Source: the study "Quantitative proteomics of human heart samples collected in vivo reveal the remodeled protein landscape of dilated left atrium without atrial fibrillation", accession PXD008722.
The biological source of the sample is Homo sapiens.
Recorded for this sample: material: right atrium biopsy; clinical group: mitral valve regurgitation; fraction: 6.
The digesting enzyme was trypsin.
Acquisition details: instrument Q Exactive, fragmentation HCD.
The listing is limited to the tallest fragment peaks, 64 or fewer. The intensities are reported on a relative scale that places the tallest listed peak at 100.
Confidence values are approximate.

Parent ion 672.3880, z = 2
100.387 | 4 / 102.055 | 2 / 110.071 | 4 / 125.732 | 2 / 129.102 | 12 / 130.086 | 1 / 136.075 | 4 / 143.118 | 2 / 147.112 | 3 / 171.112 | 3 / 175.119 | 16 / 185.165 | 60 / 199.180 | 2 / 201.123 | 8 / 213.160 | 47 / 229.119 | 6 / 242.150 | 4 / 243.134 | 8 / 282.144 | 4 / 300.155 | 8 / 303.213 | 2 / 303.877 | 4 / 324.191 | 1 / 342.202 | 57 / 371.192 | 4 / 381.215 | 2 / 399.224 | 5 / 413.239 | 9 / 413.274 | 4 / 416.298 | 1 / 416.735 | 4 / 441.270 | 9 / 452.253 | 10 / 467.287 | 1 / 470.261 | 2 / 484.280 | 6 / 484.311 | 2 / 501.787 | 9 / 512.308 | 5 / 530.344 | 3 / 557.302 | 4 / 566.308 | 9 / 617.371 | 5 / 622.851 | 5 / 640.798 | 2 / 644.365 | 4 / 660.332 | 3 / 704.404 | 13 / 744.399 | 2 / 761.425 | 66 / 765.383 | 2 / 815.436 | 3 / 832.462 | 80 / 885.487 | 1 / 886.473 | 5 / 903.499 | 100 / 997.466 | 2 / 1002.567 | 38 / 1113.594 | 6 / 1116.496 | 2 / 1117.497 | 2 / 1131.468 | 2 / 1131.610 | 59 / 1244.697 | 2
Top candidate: VIQ(deam)VAAGSSNLKR - 0.99
Modifications: deamidation on Q3
Formula: C57H102N18O19
Theoretical neutral mass: 1342.7569 Da
Backbone bonds with an ion: 12 of 12
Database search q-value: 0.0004
Protein match: Aldehyde dehydrogenase, mitochondrial (ALDH2, P05091)
Residues: 269-281
Protein's organism: Homo sapiens
Measured neutral mass: 1342.761 Da
Order not fixed by the main ion series: none
Fragment annotation:
100.387 | 4 n/a / 102.055 | 2 n/a / 110.071 | 4 n/a / 125.732 | 2 n/a / 129.102 | 12 n/a / 130.086 | 1 n/a / 136.075 | 4 n/a / 143.118 | 2 VA-CO internal / 147.112 | 3 n/a / 171.112 | 3 VA internal / 175.119 | 16 y(1) / 185.165 | 60 a(2) / 199.180 | 2 n/a / 201.123 | 8 Q(deam)V-CO internal / 213.160 | 47 b(2) / 229.119 | 6 Q(deam)V internal / 242.150 | 4 VAA internal / 243.134 | 8 IQ(deam) internal / 282.144 | 4 n/a / 300.155 | 8 Q(deam)VA internal / 303.213 | 2 y(2) / 303.877 | 4 n/a / 324.191 | 1 b(3)-H2O / 342.202 | 57 b(3) / 371.192 | 4 Q(deam)VAA internal / 381.215 | 2 y(7)^2 / 399.224 | 5 n/a / 413.239 | 9 IQ(deam)VA internal / 413.274 | 4 a(4) / 416.298 | 1 y(3) / 416.735 | 4 y(8)^2 / 441.270 | 9 b(4) / 452.253 | 10 y(9)^2 / 467.287 | 1 n/a / 470.261 | 2 n/a / 484.280 | 6 n/a / 484.311 | 2 a(5) / 501.787 | 9 y(10)^2 / 512.308 | 5 b(5) / 530.344 | 3 y(4) / 557.302 | 4 y(11)-H2O^2 / 566.308 | 9 y(11)^2 / 617.371 | 5 y(5) / 622.851 | 5 y(12)^2 / 640.798 | 2 n/a / 644.365 | 4 n/a / 660.332 | 3 n/a / 704.404 | 13 y(6) / 744.399 | 2 y(7)-NH3 / 761.425 | 66 y(7) / 765.383 | 2 n/a / 815.436 | 3 y(8)-NH3 / 832.462 | 80 y(8) / 885.487 | 1 y(9)-H2O / 886.473 | 5 y(9)-NH3 / 903.499 | 100 y(9) / 997.466 | 2 n/a / 1002.567 | 38 y(10) / 1113.594 | 6 y(11)-H2O / 1116.496 | 2 n/a / 1117.497 | 2 n/a / 1131.468 | 2 n/a / 1131.610 | 59 y(11) / 1244.697 | 2 y(12)